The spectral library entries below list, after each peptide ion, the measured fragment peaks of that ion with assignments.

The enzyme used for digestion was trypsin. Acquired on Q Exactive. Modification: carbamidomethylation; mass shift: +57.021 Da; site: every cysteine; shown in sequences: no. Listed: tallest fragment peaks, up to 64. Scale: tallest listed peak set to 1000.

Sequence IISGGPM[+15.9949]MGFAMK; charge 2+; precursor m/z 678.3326
101.071 [69]
104.054 [62] <imm. M>
120.081 [228] <imm. F>
129.102 [321] <y1-H2O>
130.087 [234] <y1-NH3>
136.076 [364]
136.143 [33]
141.103 [34]
143.118 [193]
147.114 [305] <y1>
155.082 [39] <GP internal>
157.098 [48]
157.135 [34]
159.114 [33]
166.465 [40]
169.098 [31]
171.112 [65]
173.129 [54] <IS-CO internal>
175.120 [195]
179.798 [31]
181.097 [93]
183.114 [53] <IS-H2O internal>
183.150 [34]
185.165 [63]
198.087 [38]
199.181 [1000] <a2>
200.142 [39]
201.124 [146] <IS internal>
208.109 [79]
211.108 [61]
215.140 [59]
227.176 [214] <b2>
228.136 [35]
229.119 [43]
235.146 [35]
243.135 [33]
244.165 [36]
245.096 [43] <PM[+15.9949] internal>
255.152 [37]
276.136 [121] <GFA internal>
278.155 [219] <y2>
288.204 [48]
289.165 [42]
311.140 [52]
343.162 [130]
346.213 [57]
349.192 [52] <y3>
392.158 [48]
444.549 [57]
464.712 [127] <y8^2+>
487.177 [61]
487.723 [45]
496.260 [88] <y4>
553.281 [250] <y5>
684.320 [79] <y6>
767.351 [60]
773.410 [81]
831.357 [85] <y7>
856.458 [52]
864.408 [126] <y8-CH4SO>
943.606 [60]
978.440 [77]
1065.479 [423]
1129.512 [81]
Confidence in the match: strong, 95%